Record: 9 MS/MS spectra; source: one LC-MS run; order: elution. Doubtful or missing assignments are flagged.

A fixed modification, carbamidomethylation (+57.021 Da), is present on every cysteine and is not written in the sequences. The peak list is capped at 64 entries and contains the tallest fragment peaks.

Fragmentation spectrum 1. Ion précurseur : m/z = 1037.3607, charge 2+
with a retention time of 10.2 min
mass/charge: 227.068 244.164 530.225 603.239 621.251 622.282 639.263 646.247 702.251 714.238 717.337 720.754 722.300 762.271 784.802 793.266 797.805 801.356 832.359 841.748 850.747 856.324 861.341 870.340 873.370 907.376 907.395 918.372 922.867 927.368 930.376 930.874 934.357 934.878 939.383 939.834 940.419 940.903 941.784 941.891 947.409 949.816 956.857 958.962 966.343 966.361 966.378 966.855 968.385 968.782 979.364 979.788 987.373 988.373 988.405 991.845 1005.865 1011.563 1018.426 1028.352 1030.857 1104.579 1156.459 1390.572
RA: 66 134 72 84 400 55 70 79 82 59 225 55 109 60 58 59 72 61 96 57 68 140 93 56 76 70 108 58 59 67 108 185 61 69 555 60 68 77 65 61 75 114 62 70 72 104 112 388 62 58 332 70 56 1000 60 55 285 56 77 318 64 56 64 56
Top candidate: M[+15.9949]SEKETS[+79.9663]S[+79.9663]GEDQESEPK [0.80]
Annotated peaks:
m/z 244.16: y2
m/z 603.24: b5-H2O
m/z 621.25: b5
m/z 717.34: y6
m/z 722.30: b6
m/z 832.36: y7
m/z 988.37: prec-H3PO4²⁺
m/z 1018.43: y9
m/z 1028.35: prec-H2O²⁺

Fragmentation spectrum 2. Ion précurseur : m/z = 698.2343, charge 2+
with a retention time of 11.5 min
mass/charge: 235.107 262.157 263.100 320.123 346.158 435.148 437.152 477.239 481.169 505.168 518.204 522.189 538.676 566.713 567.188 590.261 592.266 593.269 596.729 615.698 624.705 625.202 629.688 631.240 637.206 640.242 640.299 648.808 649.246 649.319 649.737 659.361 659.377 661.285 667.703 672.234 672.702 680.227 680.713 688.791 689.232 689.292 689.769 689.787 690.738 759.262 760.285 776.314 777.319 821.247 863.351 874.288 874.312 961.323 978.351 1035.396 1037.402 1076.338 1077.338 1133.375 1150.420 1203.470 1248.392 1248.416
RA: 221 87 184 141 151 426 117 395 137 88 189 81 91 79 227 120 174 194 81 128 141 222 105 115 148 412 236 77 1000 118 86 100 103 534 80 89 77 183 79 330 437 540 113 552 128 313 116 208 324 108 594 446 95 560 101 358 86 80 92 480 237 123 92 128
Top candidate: FDGDSDS[+79.9663]DSQSR [0.98]
Annotated peaks:
m/z 235.11: a2
m/z 263.10: b2
m/z 320.12: b3
m/z 435.15: b4
m/z 477.24: y4
m/z 481.17: y8²⁺
m/z 518.20: y10-H3PO4²⁺
m/z 538.68: y9²⁺
m/z 567.19: y10²⁺
m/z 592.27: y5
m/z 615.70: y11-H2O²⁺
m/z 624.71: y11²⁺
m/z 637.21: b6
m/z 649.25: prec-H3PO4²⁺
m/z 661.29: y6-H3PO4
m/z 689.23: prec-H2O²⁺
m/z 759.26: y6
m/z 776.31: y7-H3PO4
m/z 821.25: b8-H3PO4
m/z 863.35: y8-H3PO4
m/z 874.29: y7
m/z 961.32: y8
m/z 1035.40: y10-H3PO4
m/z 1076.34: y9
m/z 1077.34: y9 isotope
m/z 1133.38: y10
m/z 1150.42: y11-H3PO4
m/z 1248.39: y11

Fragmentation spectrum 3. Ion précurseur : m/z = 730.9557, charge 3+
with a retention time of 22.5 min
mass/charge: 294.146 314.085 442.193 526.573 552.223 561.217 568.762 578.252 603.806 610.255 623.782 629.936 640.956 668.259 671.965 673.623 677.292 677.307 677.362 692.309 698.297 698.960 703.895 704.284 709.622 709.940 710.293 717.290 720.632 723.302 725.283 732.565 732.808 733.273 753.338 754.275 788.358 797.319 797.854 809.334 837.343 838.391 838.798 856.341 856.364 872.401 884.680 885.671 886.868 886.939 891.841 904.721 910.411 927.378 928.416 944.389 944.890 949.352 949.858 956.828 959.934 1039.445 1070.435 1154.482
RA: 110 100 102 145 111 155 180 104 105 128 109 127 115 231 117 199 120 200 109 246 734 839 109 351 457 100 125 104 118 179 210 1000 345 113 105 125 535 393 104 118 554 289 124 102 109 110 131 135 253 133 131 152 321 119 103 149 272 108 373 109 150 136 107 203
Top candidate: RVSS[+79.9663]DEEHTVDSCISDM[+15.9949]K [0.45] / RVS[+79.9663]SDEEHTVDSCISDM[+15.9949]K [0.30] / RVSSDEEHT[+79.9663]VDSCISDM[+15.9949]K [0.15]
Annotated peaks (top candidate):
m/z 294.15: y2
m/z 561.22: b9²⁺
m/z 668.26: b11²⁺
m/z 698.30: prec-H3PO4³⁺
m/z 709.62: prec-CH4SO³⁺
m/z 710.29: y12-H2O²⁺
m/z 725.28: prec-NH3³⁺
m/z 754.28: b6
m/z 856.36: y7
m/z 891.84: b15²⁺
m/z 949.35: b16²⁺
m/z 1070.44: y9
m/z 1154.48: y10-NH3

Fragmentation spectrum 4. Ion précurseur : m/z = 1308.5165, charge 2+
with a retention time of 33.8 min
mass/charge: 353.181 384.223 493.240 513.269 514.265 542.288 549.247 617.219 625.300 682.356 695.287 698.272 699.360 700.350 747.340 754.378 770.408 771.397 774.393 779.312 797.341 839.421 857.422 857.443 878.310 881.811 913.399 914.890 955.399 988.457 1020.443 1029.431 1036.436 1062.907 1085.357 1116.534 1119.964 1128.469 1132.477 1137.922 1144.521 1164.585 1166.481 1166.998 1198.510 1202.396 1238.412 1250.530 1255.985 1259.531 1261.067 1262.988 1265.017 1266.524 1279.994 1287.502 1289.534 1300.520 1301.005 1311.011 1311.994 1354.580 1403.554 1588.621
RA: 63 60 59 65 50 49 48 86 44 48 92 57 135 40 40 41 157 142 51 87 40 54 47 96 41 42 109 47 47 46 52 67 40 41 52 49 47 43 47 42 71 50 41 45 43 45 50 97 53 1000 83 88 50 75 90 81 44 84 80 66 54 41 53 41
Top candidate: SVS[+79.9663]KESVASMGADSGDDFASDGSSSR [0.55] / SVSKES[+79.9663]VASMGADSGDDFASDGSSSR [0.25] / S[+79.9663]VSKESVASMGADSGDDFASDGSSSR [0.15]
Annotated peaks (top candidate):
m/z 384.22: b4-H3PO4
m/z 493.24: y5
m/z 513.27: b5-H3PO4
m/z 695.29: y7
m/z 698.27: b6
m/z 699.36: b7-H3PO4
m/z 770.41: b8-H3PO4
m/z 797.34: b7
m/z 857.44: b9-H3PO4
m/z 913.40: y9
m/z 955.40: b9
m/z 988.46: b10-H3PO4
m/z 1116.53: b12-H3PO4
m/z 1166.48: y24-H3PO4²⁺
m/z 1255.99: y25-H2O²⁺
m/z 1259.53: prec-H3PO4²⁺
m/z 1265.02: y25²⁺
m/z 1287.50: y13
m/z 1588.62: b16

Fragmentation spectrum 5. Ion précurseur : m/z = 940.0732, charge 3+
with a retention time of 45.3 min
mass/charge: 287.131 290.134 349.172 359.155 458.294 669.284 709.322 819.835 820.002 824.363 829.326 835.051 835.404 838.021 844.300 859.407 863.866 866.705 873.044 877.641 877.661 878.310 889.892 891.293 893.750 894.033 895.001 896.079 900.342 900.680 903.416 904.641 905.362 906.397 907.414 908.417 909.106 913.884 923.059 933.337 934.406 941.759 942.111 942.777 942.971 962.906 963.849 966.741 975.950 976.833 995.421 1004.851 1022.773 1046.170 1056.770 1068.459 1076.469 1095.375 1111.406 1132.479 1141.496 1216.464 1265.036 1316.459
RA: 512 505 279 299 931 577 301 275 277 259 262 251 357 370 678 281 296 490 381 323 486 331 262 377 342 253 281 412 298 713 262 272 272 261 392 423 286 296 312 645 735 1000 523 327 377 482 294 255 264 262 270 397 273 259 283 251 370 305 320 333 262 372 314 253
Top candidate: TTSSYQNLVWSDHS[+79.9663]QELHS[+79.9663]PTLK [0.25] / TTSSYQNLVWS[+79.9663]DHSQELHS[+79.9663]PTLK [0.20] / TTSSYQNLVWS[+79.9663]DHS[+79.9663]QELHSPTLK [0.05]
Annotated peaks (top candidate):
m/z 290.13: b3
m/z 359.16: b4-H2O
m/z 458.29: y4
m/z 819.84: y13²⁺
m/z 863.87: y14-H3PO4²⁺
m/z 906.40: y22³⁺
m/z 907.41: prec-H3PO4³⁺
m/z 934.41: prec-NH3³⁺
m/z 1265.04: y20²⁺

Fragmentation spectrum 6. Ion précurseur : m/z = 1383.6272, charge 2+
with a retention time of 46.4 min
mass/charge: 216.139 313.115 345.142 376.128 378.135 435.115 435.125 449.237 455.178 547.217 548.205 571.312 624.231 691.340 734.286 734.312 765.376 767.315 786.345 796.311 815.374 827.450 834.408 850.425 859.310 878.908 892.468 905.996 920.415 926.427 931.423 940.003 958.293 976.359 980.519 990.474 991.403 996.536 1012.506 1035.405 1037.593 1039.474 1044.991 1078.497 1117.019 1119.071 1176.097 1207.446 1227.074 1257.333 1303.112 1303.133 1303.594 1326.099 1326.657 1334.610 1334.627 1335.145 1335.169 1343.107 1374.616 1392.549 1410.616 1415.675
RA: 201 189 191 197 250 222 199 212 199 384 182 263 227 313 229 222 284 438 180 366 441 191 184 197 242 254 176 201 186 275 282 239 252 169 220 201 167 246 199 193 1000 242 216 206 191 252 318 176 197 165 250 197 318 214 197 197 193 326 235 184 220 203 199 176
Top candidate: [+42.0106]-M[+15.9949]EDLDQSPLVSSSDS[+79.9663]PPRPQPAFK [0.40] / [+42.0106]-M[+15.9949]EDLDQS[+79.9663]PLVSSSDSPPRPQPAFK [0.05] / [+42.0106]-M[+15.9949]EDLDQSPLVSSS[+79.9663]DSPPRPQPAFK [0.05]
Annotated peaks (top candidate):
m/z 547.22: b4
m/z 859.31: b7-H2O
m/z 940.00: y18-H3PO4²⁺
m/z 1037.59: y9
m/z 1334.63: prec-H3PO4²⁺
m/z 1374.62: prec-H2O²⁺

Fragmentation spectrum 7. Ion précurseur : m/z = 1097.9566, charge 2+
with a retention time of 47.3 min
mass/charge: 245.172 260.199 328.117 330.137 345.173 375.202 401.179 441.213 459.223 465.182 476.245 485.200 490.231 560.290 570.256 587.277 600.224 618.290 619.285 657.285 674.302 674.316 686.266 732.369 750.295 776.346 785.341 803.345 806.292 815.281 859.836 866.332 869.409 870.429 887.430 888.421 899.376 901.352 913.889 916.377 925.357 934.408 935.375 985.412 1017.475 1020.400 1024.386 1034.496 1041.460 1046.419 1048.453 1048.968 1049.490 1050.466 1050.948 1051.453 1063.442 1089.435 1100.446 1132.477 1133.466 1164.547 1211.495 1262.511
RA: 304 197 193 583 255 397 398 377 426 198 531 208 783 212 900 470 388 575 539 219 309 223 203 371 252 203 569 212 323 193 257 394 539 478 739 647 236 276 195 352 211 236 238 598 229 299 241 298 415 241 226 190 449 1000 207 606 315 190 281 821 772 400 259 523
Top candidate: SVASNQSEMEFSS[+79.9663]LQDMPK [0.90] / SVASNQSEMEFS[+79.9663]SLQDMPK [0.10]
Annotated peaks (top candidate):
m/z 345.17: b4
m/z 375.20: y3
m/z 401.18: int. ASNQ
m/z 441.21: b5-H2O
m/z 459.22: b5
m/z 490.23: y4
m/z 570.26: b6-NH3
m/z 587.28: b6
m/z 618.29: y5
m/z 657.29: b7-NH3
m/z 674.32: b7
m/z 785.34: b8-H2O
m/z 803.35: b8
m/z 859.84: y14-H2O²⁺
m/z 887.43: y8-H3PO4
m/z 916.38: b9-H2O
m/z 934.41: b9
m/z 985.41: y8
m/z 1034.50: y9-H3PO4
m/z 1046.42: b10-NH3
m/z 1048.97: prec-H3PO4²⁺
m/z 1063.44: b10
m/z 1089.44: prec-NH3²⁺
m/z 1132.48: y9

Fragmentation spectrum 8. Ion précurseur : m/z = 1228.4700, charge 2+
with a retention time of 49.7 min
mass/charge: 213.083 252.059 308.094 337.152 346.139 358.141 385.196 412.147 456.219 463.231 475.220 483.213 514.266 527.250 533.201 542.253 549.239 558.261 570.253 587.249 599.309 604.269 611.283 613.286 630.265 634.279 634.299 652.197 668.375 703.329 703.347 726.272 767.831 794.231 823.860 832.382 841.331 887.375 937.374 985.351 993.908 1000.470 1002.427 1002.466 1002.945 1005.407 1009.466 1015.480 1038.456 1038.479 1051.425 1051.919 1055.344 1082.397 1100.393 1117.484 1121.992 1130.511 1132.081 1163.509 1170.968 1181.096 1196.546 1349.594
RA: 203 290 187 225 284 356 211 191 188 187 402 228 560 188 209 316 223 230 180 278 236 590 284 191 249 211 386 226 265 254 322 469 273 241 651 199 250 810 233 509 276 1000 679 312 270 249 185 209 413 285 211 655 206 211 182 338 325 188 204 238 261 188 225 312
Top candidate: ANAPEMLS[+79.9663]DGEYIS[+79.9663]DVEEGNR [0.90]
Annotated peaks:
m/z 337.15: b4-NH3
m/z 358.14: int. PEM
m/z 475.22: y4
m/z 483.21: b5
m/z 604.27: y5
m/z 703.33: y6
m/z 887.38: y8-H3PO4
m/z 985.35: y8
m/z 1000.47: y9-H3PO4
m/z 1051.43: y18-H3PO4²⁺
m/z 1100.39: y18²⁺
m/z 1163.51: y10-H3PO4
m/z 1349.59: y12-H3PO4

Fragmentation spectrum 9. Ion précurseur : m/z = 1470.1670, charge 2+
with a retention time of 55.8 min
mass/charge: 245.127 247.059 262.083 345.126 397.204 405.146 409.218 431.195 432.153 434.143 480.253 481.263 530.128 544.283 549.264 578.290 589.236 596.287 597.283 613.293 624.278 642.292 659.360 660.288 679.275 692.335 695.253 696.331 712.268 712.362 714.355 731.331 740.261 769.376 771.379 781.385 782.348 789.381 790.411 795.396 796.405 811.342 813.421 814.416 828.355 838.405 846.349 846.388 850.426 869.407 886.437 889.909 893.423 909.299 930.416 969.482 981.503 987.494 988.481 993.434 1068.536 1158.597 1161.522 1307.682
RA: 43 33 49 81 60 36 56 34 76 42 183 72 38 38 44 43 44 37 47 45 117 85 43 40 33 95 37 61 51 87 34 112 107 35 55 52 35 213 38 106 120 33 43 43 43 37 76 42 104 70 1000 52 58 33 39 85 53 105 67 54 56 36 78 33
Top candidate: NM[+15.9949]TSPIADFPAPPPYSAVT[+79.9663]PPPDAFSR [0.55] / NM[+15.9949]TSPIADFPAPPPYS[+79.9663]AVTPPPDAFSR [0.30]
Annotated peaks (top candidate):
m/z 245.13: y2-NH3
m/z 262.08: b2
m/z 345.13: b3-H2O
m/z 397.20: int. PIAD
m/z 409.22: y3
m/z 432.15: b4-H2O
m/z 480.25: y4
m/z 613.29: int. PPPYSA
m/z 642.29: b6-H2O
m/z 692.34: y6
m/z 731.33: b7
m/z 771.38: y7-H2O
m/z 789.38: y7
m/z 828.36: b8-H2O
m/z 869.41: y8-NH3
m/z 886.44: y8
m/z 889.91: y16²⁺
m/z 969.48: y9-H3PO4
m/z 993.43: b9
m/z 1068.54: y10-H3PO4
m/z 1161.52: b11

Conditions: This sample is of Homo sapiens origin. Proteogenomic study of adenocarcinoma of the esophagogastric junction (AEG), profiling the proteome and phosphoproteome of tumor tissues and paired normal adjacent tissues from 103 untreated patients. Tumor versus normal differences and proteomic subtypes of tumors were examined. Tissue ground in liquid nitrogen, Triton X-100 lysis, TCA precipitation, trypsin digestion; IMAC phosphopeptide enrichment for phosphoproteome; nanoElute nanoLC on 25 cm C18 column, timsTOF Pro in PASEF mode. Digested with trypsin.